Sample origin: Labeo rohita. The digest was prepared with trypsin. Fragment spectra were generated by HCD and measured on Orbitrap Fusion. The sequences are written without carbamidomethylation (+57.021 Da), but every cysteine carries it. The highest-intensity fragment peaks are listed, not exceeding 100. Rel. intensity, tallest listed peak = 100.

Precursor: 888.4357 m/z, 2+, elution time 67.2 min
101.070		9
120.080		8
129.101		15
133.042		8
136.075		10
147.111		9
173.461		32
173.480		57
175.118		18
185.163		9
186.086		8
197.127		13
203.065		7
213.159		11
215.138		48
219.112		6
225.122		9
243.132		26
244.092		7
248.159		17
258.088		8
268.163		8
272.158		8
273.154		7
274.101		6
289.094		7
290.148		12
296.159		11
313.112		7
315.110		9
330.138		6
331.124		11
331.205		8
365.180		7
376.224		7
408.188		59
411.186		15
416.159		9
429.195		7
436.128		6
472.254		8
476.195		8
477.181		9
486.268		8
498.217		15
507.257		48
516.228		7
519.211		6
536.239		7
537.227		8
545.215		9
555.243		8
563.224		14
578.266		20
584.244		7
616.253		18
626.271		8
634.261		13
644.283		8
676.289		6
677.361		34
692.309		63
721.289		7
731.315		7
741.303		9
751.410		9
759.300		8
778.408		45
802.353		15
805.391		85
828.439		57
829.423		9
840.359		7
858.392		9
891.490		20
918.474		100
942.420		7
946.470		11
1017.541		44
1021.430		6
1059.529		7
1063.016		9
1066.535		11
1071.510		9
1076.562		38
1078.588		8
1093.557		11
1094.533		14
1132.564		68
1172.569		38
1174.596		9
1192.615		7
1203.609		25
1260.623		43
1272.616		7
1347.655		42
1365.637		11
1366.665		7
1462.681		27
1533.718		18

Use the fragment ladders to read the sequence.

At charge 2+, a precursor m/z of 888.4357 gives a neutral mass of 1774.857 Da.

Take water plus a proton (19.018) as the start and read the y series from the C-terminus:
y1 175.118: +156.100 = R
y? 331.205: +156.087 = a gap that may be R, or G + V (this step gives no order)
y? 578.266: +247.061 = a gap that may be C(+57.02) + S (this step gives no order)
y? 692.309: +114.043 = N
y? 805.391: +113.082 = L/I
y? 918.474: +113.083 = L/I
y? 1017.541: +99.067 = V
y? 1132.564: +115.023 = D
y? 1203.609: +71.045 = A
y? 1260.623: +57.014 = G
y? 1347.655: +87.032 = S
y? 1462.681: +115.026 = D
y? 1533.718: +71.037 = A
Subtract the last y ion from the whole peptide (MH+): 242.15 = a gap that may be E + L/I, or K + N (this step gives no order)

For the b series, read from the N-terminus and start from a proton (1.007):
b2 243.132: +242.125 = a gap that may be E + L/I, or K + N (this step gives no order)
b? 429.195: +186.063 = a gap that may be W, or A + D, or E + G (this step gives no order)
b? 516.228: +87.033 = S
b? 644.283: +128.055 = a gap that may be Q, or A + G (this step gives no order)

These singly charged ions give only part of the sequence: (242.125 Da)ADSGADVLLN(247.061 Da)(156.087 Da)R. L stands for leucine or isoleucine, which have the same mass.

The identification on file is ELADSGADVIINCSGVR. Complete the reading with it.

EL weighs 242.127, for the gap of 242.125.
C[Carbamidomethyl]S weighs 247.063, for the gap of 247.061.
GV weighs 156.090, for the gap of 156.087.
Total: 1774.852 Da calculated, 1774.857 Da from the precursor.

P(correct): 0.99
Peak labels:
133.042: imm(C(cam))
175.118: y1
185.163: internal-VI-CO
203.065: internal-DS
213.159: internal-VI
215.138: a2
225.122: b2-H2O
243.132: b2
244.092: internal-GAD
274.101: internal-ADS
296.159: b3-H2O
331.124: internal-ADSG
331.205: y3
411.186: b4-H2O
429.195: b4
498.217: b5-H2O
516.228: b5
578.266: y5
626.271: b7-H2O
644.283: b7
692.309: y6
741.303: b8-H2O
805.391: y7
840.359: b9-H2O
918.474: y8
1017.541: y9
1066.535: b11-H2O
1132.564: y10
1203.609: y11
1260.623: y12
1347.655: y13
1462.681: y14
1533.718: y15
Probably mixed in: TGPCFASVSNQM[Oxidation]CQGQLTGIVCTK (3+), giving y1 147.111, y2 248.159, y3 408.188, b4 416.159, y4 507.257, b5 563.224, b6 634.261, y6 677.361, b7 721.289, y7 778.408, y8 891.490, b10 1021.430, y10 1076.562